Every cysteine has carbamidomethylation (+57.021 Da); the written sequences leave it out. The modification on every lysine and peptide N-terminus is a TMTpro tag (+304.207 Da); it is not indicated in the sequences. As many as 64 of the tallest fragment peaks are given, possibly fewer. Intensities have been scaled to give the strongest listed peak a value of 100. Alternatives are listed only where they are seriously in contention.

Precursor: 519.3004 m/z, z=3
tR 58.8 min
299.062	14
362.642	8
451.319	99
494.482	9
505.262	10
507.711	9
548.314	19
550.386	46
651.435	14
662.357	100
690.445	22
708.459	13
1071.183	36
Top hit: GWNWGTVK
Posterior probability: 0.99
PTMs: only the fixed ones; Elemental formula: C61[13C]14H112N14[15N]4O17; Matched intensity: 79%; Backbone bonds with an ion: 6 of 7; Organism: Homo sapiens
Interpreted peaks:
mz,ion
451.319,y1
548.314,b2
550.386,y2
651.435,y3
662.357,b3
690.445,y4-H2O
708.459,y4

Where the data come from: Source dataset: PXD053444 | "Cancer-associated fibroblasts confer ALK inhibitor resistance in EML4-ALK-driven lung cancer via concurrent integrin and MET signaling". The sample is from Homo sapiens. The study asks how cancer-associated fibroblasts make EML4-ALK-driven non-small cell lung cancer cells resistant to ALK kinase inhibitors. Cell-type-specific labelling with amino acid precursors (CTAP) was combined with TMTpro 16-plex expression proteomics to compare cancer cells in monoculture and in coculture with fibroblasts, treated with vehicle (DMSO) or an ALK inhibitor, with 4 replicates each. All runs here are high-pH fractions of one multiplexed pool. Experimental condition: run type: fraction series; extract: whole proteome (no phospho-enrichment); tmt channels: vehicle (DMSO) or ALK inhibitor (AL1), monoculture or coculture with fibroblasts, 4 replicates each; fraction: 03. The protein sample was treated with trypsin for digestion. Instrument of acquisition: Q Exactive.